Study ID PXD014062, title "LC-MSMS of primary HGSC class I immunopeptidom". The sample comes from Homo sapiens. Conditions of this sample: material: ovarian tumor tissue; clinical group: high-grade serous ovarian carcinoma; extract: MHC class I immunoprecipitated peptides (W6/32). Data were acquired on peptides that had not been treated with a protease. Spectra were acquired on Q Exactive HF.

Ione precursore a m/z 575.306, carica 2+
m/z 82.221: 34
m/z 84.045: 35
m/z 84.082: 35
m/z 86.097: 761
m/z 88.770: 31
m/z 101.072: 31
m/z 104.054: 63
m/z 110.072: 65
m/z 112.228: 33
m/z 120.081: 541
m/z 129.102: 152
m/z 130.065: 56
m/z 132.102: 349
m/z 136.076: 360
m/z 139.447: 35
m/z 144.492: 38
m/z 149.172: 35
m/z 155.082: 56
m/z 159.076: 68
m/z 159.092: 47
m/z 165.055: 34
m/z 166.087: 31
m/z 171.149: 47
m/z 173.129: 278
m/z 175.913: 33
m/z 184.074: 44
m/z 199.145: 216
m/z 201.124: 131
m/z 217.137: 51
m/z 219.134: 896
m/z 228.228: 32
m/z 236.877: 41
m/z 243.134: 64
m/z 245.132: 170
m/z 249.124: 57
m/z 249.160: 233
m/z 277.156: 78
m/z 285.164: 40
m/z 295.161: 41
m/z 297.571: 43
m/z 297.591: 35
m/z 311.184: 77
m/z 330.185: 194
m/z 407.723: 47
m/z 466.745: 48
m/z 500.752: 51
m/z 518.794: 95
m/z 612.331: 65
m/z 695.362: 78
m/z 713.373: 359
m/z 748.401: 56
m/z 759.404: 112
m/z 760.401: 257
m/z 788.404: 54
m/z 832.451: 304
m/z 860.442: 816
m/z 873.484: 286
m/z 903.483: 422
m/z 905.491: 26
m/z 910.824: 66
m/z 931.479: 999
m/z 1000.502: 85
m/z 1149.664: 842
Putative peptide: GPRPGFTFASL, 99%
Elemental formula: C54H80N14O14
Theoretical neutral mass: 1148.5978 Da
Intensity explained: 57%
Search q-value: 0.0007
Protein: Zinc finger MYND domain-containing protein 15 (ZMYND15, Q9H091)
Protein's organism: Homo sapiens
Order not fixed by the main ion series: G1-P2, P4-F6
Marked peaks: 132.102 is y1; 219.134 is y2; 155.082 is b2; 311.184 is b3; 612.331 is b6; 713.373 is b7; 860.442 is b8; 931.479 is b9; 201.124 is y2-18; 695.362 is b7-18; 1000.502 is b10-18; 500.752 is b10-18^2; 832.451 is a8; 903.483 is a9; 159.076 is AS internal; 249.124 is FT internal; 86.097 is imm L/I; 120.081 is imm F